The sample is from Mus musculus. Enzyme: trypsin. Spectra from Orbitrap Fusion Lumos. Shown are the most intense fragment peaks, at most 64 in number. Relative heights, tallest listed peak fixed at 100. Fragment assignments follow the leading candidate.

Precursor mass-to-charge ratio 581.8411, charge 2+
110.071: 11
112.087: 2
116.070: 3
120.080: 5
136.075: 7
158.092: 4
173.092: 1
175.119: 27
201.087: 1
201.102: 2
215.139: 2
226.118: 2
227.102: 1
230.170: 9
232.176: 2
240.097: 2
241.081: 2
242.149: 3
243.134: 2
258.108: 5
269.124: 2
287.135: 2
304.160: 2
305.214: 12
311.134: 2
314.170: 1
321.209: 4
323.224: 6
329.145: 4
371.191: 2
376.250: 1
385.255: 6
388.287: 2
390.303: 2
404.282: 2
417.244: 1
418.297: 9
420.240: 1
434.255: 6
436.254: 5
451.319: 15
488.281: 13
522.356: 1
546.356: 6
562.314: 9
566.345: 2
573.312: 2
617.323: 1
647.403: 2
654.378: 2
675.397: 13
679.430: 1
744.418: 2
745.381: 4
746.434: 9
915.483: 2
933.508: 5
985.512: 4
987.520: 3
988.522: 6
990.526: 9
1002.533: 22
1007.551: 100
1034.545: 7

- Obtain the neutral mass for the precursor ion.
  Subtract 1.00728 from the m/z and multiply the result by 2: 1161.668 Da.

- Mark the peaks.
  175.119 (y1 +R), 304.160 (y2 +E), 417.244 (y3 +L), 488.281 (y4 +A), 617.323 (y5 +E), 745.381 (y6 +Q), 418.297 (b1 +[+304.2071]-L), 546.356 (b2 +Q), 675.397 (b3 +E), 746.434 (b4 +A), 158.092 (y1-17), 287.135 (y2-17), 390.303 (a1), 647.403 (a3), 311.134 (internal QEA-18), 314.170 (internal EAL), 329.145 (internal QEA), 112.087 (immonium R-17), 305.214 (whole tag)

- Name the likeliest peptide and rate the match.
  [+304.2071]-LQEALER [confident]

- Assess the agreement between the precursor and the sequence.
  By calculation the m/z is 581.8412, which means an error of -0.2 ppm.

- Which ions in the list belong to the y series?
  y1, y2, y3, y4, y5 and y6.

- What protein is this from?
  Caldesmon 1 (Cald1, E9QA15), residues 111 to 117.

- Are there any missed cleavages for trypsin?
  Missed sites: 0.